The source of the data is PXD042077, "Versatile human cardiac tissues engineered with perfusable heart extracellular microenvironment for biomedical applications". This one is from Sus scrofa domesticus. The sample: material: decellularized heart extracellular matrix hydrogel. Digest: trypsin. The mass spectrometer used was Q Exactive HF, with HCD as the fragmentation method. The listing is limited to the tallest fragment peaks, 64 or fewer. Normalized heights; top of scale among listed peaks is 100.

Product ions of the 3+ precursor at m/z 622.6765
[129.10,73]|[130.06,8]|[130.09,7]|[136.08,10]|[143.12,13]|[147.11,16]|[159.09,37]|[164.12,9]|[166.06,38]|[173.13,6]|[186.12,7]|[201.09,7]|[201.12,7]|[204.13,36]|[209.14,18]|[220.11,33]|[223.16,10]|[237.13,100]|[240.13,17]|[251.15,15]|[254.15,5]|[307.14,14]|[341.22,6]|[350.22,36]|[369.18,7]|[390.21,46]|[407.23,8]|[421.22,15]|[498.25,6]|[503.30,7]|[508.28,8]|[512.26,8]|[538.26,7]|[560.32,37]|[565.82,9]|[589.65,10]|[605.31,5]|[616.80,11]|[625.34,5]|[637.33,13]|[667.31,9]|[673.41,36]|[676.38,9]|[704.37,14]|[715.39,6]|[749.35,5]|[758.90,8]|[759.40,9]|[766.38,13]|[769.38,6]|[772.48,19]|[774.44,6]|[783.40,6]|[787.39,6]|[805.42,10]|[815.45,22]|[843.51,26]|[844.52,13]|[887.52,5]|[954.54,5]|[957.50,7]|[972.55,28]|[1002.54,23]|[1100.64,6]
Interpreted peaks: 147.11 (y1+ +K); 204.13 (y2+ +G); 390.21 (y3+ +W); 503.30 (y4+ +L); 560.32 (y5+ +G); 673.41 (y6+ +L); 772.48 (y7+ +V); 843.51 (y8+ +A); 972.55 (y9+ +E); 1100.64 (y10+ +K); 715.39 (y13++ +AEE); 758.90 (y14++ +S); 815.45 (y15++ +L); 589.65 (y16+++ +H); 237.13 (b2+ +VH); 350.22 (b3+ +L); 508.28 (b5+ +SA); 637.33 (b6+ +E); 766.38 (b7+ +E); 512.26 (b9++ +KE); 129.10 (y1-H2O+); 130.09 (y1-NH3+); 186.12 (y2-H2O+); 954.54 (y9-H2O+); 209.14 (a2+); 173.13 (internal LS-CO); 201.09 (internal AE); 201.12 (internal LS); 223.16 (internal HL-CO); 251.15 (internal HL); 341.22 (internal AVLG); 159.09 (imm(W))
Putative peptide: VHLSAEEKEAVLGLWGK 99%
Modifications: none | Formula: C85H136N22O25 | Theoretical neutral mass: 1865.0047 Da | Matched intensity: 66% | Bond coverage: 16 of 16 | Residues the ladder does not order: none